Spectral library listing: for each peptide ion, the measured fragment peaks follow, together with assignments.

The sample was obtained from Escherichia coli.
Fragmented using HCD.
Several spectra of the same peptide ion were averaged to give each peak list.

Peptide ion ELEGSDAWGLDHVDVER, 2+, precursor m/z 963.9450
159.092	5	W immonium
175.119	23	y1
197.128	12	?
215.139	32	a2
225.123	14	b2-H2O
243.134	17	b2
256.093	3	?
304.161	11	y2
331.124	4	int(GSDA)
354.166	8	b3-H2O
371.120	9	?
372.178	5	b3
389.130	8	int(EGSD)
403.230	32	y3
411.187	7	b4-H2O
442.157	6	?
498.218	4	b5-H2O
518.257	33	y4
520.258	7	y9 2+
595.235	6	?
613.241	6	b6-H2O
613.306	7	y10 2+
617.326	15	y5
631.256	6	b6
648.820	17	y11 2+
684.284	11	b7-H2O
702.294	11	b7
706.333	6	y12 2+
749.848	6	y13 2+
754.384	49	y6
778.359	20	y14 2+
833.875	8	y15-H2O 2+
842.881	18	y15 2+
869.411	37	y7
888.372	5	b8
899.421	5	y16 2+
945.934	8	?
954.941	55	parent-H2O 2+
982.494	16	y8
1021.503	3	y9-H2O
1039.516	100	y9
1225.595	51	y10
1296.632	25	y11
1310.565	5	b12
1409.627	4	b13
1411.658	16	y12
1498.692	7	y13
1524.663	6	b14
1555.714	17	y14
1684.752	7	y15
Estimated probability: 99%

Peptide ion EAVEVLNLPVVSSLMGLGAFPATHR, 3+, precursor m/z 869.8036
183.150	27	?
197.129	38	?
199.181	17	?
201.087	50	b2
201.123	23	?
211.144	23	?
212.104	17	?
213.087	15	?
215.139	38	?
227.103	21	?
227.176	15	?
229.156	42	?
230.114	48	?
243.133	18	?
244.129	100	?
254.150	22	?
282.145	27	b3-H2O
296.197	37	int(PVV)
300.156	35	b3
325.188	21	int(NLP)
327.204	16	int(VLN)
360.191	18	?
365.220	19	?
383.234	18	int(PVVS)
411.186	28	b4-H2O
429.196	29	b4
454.230	27	?
497.252	24	?
510.258	15	b5-H2O
520.746	16	?
566.294	19	?
581.318	65	y5
637.331	20	?
640.358	15	?
728.385	31	y6
768.368	22	?
771.398	25	?
799.422	23	y7
835.381	17	?
856.445	81	y8
857.960	27	?
885.482	20	?
906.443	21	?
907.449	28	?
927.509	20	?
951.511	20	y9-H2O
969.518	21	?
997.558	17	?
1006.515	24	?
1015.535	17	?
1026.551	75	y10
1032.584	22	?
1040.492	19	?
1098.586	43	?
1120.588	15	?
1126.607	26	?
1157.589	49	y11
1270.676	18	y12
1282.693	25	?
1325.640	16	?
1357.706	20	y13
1444.740	43	y14
1543.804	19	y15
1739.934	33	y17
Estimated probability: 99%

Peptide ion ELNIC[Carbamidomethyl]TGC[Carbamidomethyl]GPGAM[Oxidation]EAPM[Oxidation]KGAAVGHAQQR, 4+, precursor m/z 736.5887
102.055	12	a1
129.102	22	?
133.043	26	C(cam) immonium
136.075	10	?
147.113	11	?
175.119	26	y1
178.053	34	?
197.128	24	?
200.140	51	?
210.025	37	?
215.139	53	a2
225.124	33	b2-H2O
234.090	14	int(C[Carbamidomethyl]T-CO)
243.134	31	b2
262.085	20	int(C[Carbamidomethyl]T)
336.133	10	?
338.182	97	?
339.168	94	b3-H2O
357.177	100	b3
424.256	38	?
442.264	18	a4
452.250	27	b4-H2O
453.208	28	?
470.260	23	b4
502.272	10	y4
561.809	14	y11 2+
625.644	17	?
639.328	16	y5
644.652	21	?
646.982	49	y19 3+
651.852	12	y13-CH4SO 2+
665.986	48	y20 3+
673.337	14	?
683.853	58	y13 2+
696.354	41	y6
698.331	14	?
704.846	19	?
717.338	22	?
719.349	69	?
719.662	19	?
719.869	18	?
727.359	24	?
727.870	45	?
728.861	15	?
751.020	15	?
772.020	39	y23 3+
783.345	10	?
783.885	15	y15 2+
795.420	13	y7
804.028	23	?
819.691	18	?
825.372	55	?
857.411	29	y16 2+
866.456	19	y8
892.922	10	y17 2+
921.436	14	y18 2+
937.964	21	y19-CH4SO 2+
966.473	29	y20-CH4SO 2+
969.966	41	y19 2+
994.513	19	y10
998.476	42	y20 2+
1075.501	13	?
1107.002	25	y22 2+
1158.022	11	?
Estimated probability: 99%